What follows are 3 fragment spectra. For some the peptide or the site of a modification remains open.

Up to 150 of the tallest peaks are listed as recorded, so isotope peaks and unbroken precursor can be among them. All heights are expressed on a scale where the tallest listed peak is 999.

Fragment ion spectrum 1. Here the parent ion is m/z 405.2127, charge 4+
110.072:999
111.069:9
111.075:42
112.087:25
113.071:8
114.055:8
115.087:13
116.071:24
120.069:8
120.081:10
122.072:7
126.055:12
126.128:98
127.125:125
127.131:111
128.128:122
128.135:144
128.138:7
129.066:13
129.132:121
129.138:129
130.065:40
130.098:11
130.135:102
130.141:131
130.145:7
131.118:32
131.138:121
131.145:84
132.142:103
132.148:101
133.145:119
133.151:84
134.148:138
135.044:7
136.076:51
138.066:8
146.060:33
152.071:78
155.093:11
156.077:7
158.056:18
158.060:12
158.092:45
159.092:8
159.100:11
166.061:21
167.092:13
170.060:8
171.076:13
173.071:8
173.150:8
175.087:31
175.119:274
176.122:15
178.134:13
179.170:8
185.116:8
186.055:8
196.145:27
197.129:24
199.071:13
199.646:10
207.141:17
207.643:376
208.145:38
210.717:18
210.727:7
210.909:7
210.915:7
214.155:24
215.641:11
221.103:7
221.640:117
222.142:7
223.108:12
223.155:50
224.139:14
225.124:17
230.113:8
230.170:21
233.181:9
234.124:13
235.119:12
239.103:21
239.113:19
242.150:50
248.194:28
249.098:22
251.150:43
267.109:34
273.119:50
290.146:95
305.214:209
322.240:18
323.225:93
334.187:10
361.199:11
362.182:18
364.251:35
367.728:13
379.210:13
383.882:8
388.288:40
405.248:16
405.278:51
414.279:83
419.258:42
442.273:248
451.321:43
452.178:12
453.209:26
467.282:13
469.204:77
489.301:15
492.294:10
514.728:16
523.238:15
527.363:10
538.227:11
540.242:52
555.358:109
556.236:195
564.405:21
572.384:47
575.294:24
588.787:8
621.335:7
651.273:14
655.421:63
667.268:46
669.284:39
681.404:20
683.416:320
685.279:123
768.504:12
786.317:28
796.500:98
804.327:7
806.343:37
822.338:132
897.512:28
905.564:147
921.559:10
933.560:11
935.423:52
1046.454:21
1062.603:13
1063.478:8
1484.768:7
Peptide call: no peptide assigned

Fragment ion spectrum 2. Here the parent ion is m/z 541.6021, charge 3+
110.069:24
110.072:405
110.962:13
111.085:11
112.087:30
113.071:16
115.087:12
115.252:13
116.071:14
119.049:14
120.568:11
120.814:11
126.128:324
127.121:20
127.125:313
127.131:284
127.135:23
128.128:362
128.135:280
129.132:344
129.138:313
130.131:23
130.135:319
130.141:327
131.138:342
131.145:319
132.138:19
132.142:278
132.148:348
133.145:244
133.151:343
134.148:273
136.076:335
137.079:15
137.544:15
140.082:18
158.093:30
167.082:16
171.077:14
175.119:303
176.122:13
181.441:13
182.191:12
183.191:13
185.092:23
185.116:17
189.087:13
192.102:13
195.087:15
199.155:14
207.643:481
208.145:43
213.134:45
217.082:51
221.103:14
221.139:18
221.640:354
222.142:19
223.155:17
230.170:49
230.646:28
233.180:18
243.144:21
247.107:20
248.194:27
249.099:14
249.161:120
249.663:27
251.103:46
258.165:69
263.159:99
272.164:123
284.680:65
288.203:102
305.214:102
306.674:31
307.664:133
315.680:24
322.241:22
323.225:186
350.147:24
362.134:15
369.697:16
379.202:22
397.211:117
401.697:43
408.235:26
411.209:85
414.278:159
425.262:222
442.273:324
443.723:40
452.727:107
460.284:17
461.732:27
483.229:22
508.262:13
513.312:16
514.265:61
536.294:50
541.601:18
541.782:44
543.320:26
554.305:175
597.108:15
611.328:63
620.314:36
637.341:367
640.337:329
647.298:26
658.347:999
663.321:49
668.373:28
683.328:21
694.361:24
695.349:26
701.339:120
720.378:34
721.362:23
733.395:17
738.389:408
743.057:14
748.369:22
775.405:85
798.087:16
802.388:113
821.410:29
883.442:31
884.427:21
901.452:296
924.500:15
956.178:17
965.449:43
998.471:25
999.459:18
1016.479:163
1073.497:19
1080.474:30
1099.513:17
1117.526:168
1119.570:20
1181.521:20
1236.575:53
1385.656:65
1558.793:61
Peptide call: [TMTpro]-HTN[Deamidated]YTM[Oxidation]EHIR
ID confidence: 0.99
Calculated mass: 1621.7843 Da
Fragment matches: 110.072 (Imm-H), 112.087 (Imm-R-NH3), 126.128 (reporter ion), 127.121 (reporter ion), 127.125 (reporter ion), 127.131 (reporter ion), 127.135 (reporter ion), 128.128 (reporter ion), 128.135 (reporter ion), 129.132 (reporter ion), 129.138 (reporter ion), 130.131 (reporter ion), 130.135 (reporter ion), 130.141 (reporter ion), 131.138 (reporter ion), 131.145 (reporter ion), 132.138 (reporter ion), 132.142 (reporter ion), 132.148 (reporter ion), 133.145 (reporter ion), 133.151 (reporter ion), 134.148 (reporter ion), 136.076 (Imm-Y), 137.079 (Imm-Y iso1), 158.093 (y1-NH3), 175.119 (y1), 176.122 (y1 iso1), 189.087 (internal TN[Deamidated]-CO), 213.134 (y3 2+), 217.082 (internal TN[Deamidated]), 221.640 (b1 2+), 222.142 (b1 2+ iso1), 263.159 (b2-H2O 2+), 272.164 (b2 2+), 288.203 (y2), 305.214 (tag ion), 369.697 (y6-CH4SO 2+), 401.697 (y6 2+), 408.235 (y3-NH3), 411.209 (b4 2+), 414.278 (a1), 425.262 (y3), 442.273 (b1), 452.727 (b5-H2O 2+), 461.732 (b5 2+), 483.229 (y7 2+), 536.294 (y4-H2O), 541.601 (prec 3+), 543.320 (b2), 554.305 (y4), 637.341 (y5-CH4SO), 640.337 (b3-H2O), 658.347 (b3), 683.328 (y5-H2O), 701.339 (y5), 738.389 (y6-CH4SO), 802.388 (y6), 821.410 (b4), 901.452 (y7-CH4SO), 965.449 (y7), 1016.479 (y8-CH4SO), 1080.474 (y8), 1117.526 (y9-CH4SO), 1181.521 (y9)

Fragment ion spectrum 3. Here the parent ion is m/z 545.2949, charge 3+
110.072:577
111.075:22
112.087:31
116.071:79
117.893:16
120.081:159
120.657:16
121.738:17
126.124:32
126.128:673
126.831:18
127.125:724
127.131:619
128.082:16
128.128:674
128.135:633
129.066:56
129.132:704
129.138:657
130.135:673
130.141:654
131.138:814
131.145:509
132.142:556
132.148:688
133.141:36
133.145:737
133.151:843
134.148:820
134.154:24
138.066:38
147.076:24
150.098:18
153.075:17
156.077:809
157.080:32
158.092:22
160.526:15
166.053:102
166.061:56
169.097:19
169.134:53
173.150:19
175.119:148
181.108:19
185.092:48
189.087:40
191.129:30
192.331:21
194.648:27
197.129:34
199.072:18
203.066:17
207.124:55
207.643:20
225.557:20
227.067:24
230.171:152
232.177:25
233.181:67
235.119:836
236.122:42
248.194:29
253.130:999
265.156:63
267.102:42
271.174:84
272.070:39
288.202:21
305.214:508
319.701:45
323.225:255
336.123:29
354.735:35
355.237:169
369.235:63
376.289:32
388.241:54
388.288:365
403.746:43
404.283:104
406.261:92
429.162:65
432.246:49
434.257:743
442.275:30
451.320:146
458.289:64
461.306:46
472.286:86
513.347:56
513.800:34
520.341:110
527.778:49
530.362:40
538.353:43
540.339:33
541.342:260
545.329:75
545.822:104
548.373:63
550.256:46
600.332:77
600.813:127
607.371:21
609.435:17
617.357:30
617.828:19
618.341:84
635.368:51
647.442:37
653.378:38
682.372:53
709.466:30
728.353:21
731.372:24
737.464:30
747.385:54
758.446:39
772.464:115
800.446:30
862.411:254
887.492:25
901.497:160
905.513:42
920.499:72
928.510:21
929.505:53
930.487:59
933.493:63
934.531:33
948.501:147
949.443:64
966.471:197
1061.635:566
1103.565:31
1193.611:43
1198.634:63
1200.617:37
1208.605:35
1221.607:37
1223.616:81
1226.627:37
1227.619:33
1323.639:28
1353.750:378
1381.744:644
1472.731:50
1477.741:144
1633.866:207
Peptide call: [TMTpro]-EPSEDSK[TMTpro]PH
ID confidence: 0.99
Calculated mass: 1632.8604 Da
Peptide ends: one end was not made by the enzyme
Fragment matches: 110.072 (Imm-H), 111.075 (Imm-H iso1), 126.124 (reporter ion), 126.128 (reporter ion), 127.125 (reporter ion), 127.131 (reporter ion), 128.128 (reporter ion), 128.135 (reporter ion), 129.132 (reporter ion), 129.138 (reporter ion), 130.135 (reporter ion), 130.141 (reporter ion), 131.138 (reporter ion), 131.145 (reporter ion), 132.142 (reporter ion), 132.148 (reporter ion), 133.141 (reporter ion), 133.145 (reporter ion), 133.151 (reporter ion), 134.148 (reporter ion), 134.154 (reporter ion), 138.066 (y1-H2O), 156.077 (y1), 157.080 (y1 iso1), 235.119 (y2-H2O), 236.122 (y2-H2O iso1), 253.130 (y2), 305.214 (tag ion), 406.261 (a1), 429.162 (internal PSED), 434.257 (b1), 600.332 (b3-H2O), 600.813 (y8 2+), 617.357 (internal DSK[TMTpro]-H2O), 618.341 (b3), 635.368 (internal DSK[TMTpro]), 682.372 (b7-H2O 2+), 747.385 (b4), 772.464 (y4), 862.411 (b5), 887.492 (y5), 948.501 (internal PSEDSK[TMTpro]), 949.443 (b6), 1103.565 (y7), 1200.617 (y8), 1353.750 (a7), 1381.744 (b7), 1633.866 (prec)

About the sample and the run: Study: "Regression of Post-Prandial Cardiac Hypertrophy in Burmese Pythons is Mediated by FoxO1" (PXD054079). Origin (species): Python bivittatus. The proteins underwent trypsin digestion. Run on Q Exactive HF-X. Charge deconvolution was applied to those fragments whose charge was readable.